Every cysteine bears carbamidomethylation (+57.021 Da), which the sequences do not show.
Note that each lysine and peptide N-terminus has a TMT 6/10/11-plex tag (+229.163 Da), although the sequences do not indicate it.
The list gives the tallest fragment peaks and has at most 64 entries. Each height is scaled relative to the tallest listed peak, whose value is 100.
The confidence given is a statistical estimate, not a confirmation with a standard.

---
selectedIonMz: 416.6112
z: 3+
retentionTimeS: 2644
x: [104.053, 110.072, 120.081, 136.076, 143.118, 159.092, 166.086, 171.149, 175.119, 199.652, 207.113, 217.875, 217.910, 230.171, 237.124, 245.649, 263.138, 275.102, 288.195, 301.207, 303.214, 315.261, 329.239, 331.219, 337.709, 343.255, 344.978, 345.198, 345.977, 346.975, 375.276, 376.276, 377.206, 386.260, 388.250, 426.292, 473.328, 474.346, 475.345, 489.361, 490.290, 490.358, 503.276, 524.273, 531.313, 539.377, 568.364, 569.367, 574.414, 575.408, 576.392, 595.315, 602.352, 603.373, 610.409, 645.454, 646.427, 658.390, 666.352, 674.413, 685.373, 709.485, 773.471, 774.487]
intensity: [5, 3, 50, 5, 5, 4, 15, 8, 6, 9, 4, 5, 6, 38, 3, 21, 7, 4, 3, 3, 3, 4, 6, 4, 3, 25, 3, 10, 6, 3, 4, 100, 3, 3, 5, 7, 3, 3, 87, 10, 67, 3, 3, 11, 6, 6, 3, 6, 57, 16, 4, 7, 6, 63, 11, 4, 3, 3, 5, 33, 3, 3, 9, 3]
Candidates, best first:
1. LM(+15.99)LAVVK | confident
Modified residues: oxidation on M2
Precursor mass error: +2.3 ppm
Explained intensity: 60%
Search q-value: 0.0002
Residues the ladder does not order: none
What each peak is:
  104.053 imm. M
  230.171 tag ion
  315.261 a1
  343.255 b1
  376.276 y1
  426.292 b2-CH4SO
  475.345 y2
  490.290 b2
  539.377 b3-CH4SO
  574.414 y3
  603.373 b3
  645.454 y4
  674.413 b4
  709.485 b5-CH4SO

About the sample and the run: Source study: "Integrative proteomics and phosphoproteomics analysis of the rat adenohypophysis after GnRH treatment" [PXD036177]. Sample source (organism): Rattus norvegicus. The study asks how gonadotropin-releasing hormone (GnRH) stimulation changes protein abundance and protein phosphorylation in the rat adenohypophysis, in relation to FSH synthesis and secretion. Male rats received a GnRH analog (gonadorelin) or served as negative controls, three pooled replicates per group. Samples were TMT-labelled, combined, fractionated by high-pH HPLC and analysed for the proteome and an IMAC-enriched phosphoproteome. Recorded for this sample: material: adenohypophysis; multiplexed conditions: negative control and GnRH (gonadorelin) treated. Protease used: trypsin. Acquired on Q Exactive HF with HCD.